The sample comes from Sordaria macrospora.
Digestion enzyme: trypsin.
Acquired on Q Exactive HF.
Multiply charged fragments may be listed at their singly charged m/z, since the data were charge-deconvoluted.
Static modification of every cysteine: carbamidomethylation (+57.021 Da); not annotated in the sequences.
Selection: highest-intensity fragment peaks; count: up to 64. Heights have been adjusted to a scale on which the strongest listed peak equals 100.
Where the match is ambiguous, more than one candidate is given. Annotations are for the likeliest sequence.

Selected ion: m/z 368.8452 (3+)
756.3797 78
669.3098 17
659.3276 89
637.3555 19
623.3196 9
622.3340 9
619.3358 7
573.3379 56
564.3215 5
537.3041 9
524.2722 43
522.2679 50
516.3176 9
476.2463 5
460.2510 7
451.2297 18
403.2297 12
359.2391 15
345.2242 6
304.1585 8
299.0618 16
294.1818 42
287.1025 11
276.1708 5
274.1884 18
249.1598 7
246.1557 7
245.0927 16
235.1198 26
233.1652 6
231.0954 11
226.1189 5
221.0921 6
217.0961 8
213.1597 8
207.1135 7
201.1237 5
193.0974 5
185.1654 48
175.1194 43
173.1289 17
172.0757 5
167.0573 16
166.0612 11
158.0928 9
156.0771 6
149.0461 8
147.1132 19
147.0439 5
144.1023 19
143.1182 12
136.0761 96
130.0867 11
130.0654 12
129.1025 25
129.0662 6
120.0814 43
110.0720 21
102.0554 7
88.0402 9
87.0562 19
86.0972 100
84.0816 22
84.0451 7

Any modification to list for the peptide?
No, none.

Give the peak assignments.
{"Imm-E-H2O": 84.05, "a1": 87.06, "Imm-E": 102.06, "Imm-H": 110.07, "Imm-F": 120.08, "y1-NH3": 158.09, "y1": 175.12, "y3++": 226.12, "y2": 304.16, "y3": 451.23, "y4": 522.27, "y5": 659.33, "y6": 756.38}

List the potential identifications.
NSFPHAFER
Assignment confidence: confident
Next best: none

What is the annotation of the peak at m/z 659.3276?
m/z 659.3276 represents y5, namely the last 5 residues (HAFER), charge 1+.

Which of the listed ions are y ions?
y1, y2, y3, y4, y5 and y6.

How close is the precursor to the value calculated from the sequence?
theoretical_mz=368.8456; error=-1.0 ppm.